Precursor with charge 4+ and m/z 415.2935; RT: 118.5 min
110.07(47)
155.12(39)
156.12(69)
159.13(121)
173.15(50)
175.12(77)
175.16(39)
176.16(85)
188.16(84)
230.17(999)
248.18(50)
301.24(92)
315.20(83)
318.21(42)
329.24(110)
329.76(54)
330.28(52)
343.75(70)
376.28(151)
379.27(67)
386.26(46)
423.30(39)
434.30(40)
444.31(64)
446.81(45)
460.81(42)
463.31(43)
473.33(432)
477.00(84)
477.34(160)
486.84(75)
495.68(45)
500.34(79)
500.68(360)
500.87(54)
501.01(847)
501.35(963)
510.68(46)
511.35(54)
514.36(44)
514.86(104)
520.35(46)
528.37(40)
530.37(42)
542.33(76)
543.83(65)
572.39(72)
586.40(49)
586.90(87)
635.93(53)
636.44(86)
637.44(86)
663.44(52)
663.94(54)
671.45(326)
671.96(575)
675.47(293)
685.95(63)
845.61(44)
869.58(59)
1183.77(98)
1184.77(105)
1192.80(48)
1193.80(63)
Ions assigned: 230.17 = intact tag, 473.33 = y2, 376.28 = y1, 329.24 = b1, 301.24 = a1, 486.84 = y5(2+), 343.75 = b2(2+), 379.27 = b3(2+)
Peptide call: (tmt)-VK(tmt)AAK(tmt)PK(tmt)
Confidence: 90%
Mods: a TMT 6/10/11-plex tag on the N-terminus, a TMT 6/10/11-plex tag on K2, a TMT 6/10/11-plex tag on K5 and a TMT 6/10/11-plex tag on K7
Backbone bonds with an ion: 5 of 6
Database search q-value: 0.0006
Measured neutral mass: 1657.145 Da
Order taken from the database: A4-K5

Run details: Derived from Mus musculus. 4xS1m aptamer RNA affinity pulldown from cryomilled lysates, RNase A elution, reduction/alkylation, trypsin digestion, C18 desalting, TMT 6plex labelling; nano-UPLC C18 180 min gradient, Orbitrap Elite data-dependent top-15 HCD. Experimental condition: strain: C3H/10T1/2; material: cell lysate; extract: 4xS1m aptamer RNA pulldown, RNase A eluate. Proteolysis was carried out with trypsin. How were the spectra acquired? On LTQ Orbitrap Elite, using HCD.